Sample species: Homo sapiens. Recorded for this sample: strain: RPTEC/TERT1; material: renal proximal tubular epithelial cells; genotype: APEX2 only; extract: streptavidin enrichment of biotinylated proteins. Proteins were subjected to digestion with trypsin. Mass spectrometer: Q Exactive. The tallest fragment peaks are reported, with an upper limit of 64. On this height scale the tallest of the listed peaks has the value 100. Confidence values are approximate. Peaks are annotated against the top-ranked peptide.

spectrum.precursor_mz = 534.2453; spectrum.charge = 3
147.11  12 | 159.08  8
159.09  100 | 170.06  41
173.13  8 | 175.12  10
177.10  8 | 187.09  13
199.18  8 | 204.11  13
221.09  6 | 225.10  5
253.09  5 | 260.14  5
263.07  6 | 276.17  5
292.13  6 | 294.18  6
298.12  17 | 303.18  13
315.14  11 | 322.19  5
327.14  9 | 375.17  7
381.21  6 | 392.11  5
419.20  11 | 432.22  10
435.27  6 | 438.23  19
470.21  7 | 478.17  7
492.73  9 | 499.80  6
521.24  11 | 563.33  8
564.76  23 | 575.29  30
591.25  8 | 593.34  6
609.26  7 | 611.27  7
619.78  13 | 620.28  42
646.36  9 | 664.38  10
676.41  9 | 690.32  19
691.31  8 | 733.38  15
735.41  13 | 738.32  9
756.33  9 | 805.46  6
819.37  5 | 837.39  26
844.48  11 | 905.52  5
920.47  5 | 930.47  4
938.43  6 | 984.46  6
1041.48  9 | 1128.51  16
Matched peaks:
- 147.11: y1
- 294.18: y2
- 381.21: y3
- 438.23: y4
- 575.29: y5
- 690.32: y6
- 837.39: y7
- 419.20: y7++
- 984.46: y8
- 492.73: y8++
- 1041.48: y9
- 521.24: y9++
- 1128.51: y10
- 564.76: y10++
- 159.08: b2
- 276.17: y2-H2O
- 819.37: y7-H2O
- 619.78: y11-H2O++
- 620.28: y11-NH3++
- 327.14: b3-H2O
- 253.09: int(DH)
- 292.13: int(SGF)
- 315.14: int(WQ)
- 159.09: W immonium
Likeliest peptide: GTWQSGFFDHGSFK (high, 99%)
Modifications: none
Mass error: +2.1 ppm
From protein: Acetyl-CoA carboxylase 2 (ACACB, O00763)
Protein positions: 2059-2072
Protein's organism: Homo sapiens
Residues whose order the peaks leave open: G1-T2, W3-Q4